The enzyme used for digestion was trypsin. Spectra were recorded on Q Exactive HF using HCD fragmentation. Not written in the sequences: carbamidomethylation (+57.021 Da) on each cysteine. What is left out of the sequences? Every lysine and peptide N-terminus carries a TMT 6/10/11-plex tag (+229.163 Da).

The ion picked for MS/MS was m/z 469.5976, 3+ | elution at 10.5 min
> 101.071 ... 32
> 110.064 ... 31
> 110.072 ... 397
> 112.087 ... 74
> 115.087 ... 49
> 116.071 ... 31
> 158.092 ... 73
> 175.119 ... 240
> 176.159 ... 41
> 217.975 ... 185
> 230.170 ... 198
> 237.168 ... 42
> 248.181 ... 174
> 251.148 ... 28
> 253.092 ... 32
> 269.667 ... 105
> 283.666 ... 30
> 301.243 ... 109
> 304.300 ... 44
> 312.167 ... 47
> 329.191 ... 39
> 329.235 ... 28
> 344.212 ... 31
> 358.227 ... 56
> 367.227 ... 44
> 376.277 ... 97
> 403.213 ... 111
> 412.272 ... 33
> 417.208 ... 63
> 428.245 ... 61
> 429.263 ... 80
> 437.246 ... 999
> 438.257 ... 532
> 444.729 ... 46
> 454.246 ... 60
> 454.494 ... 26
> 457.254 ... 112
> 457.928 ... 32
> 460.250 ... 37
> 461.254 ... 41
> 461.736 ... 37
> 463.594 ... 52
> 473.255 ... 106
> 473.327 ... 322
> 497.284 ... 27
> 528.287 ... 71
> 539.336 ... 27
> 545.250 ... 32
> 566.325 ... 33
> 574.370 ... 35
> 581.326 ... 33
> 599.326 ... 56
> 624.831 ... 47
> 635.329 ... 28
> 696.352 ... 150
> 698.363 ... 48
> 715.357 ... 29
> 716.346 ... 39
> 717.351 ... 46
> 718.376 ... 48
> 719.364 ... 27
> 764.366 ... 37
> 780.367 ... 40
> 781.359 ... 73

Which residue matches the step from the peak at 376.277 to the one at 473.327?
Difference 97.050, in line with proline (P) (residue mass 97.053).

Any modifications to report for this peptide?
The answer is no.

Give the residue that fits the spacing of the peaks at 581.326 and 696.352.
The distance between the peaks is 115.026, which fits the residue mass of aspartate (D), 115.027.

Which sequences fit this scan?
HVDDHTPK
Estimated confidence: 98%

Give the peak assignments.
110.07 immonium H
230.17 intact tag
237.17 y2^2
367.23 b1
376.28 y1
417.21 b5^2
463.59 precursor-H2O^3
473.33 y2
574.37 y3
581.33 b3
696.35 b4

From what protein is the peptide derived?
Tight junction protein ZO-1 (Tjp1, A0A0G2K2P5), residues 358 to 365.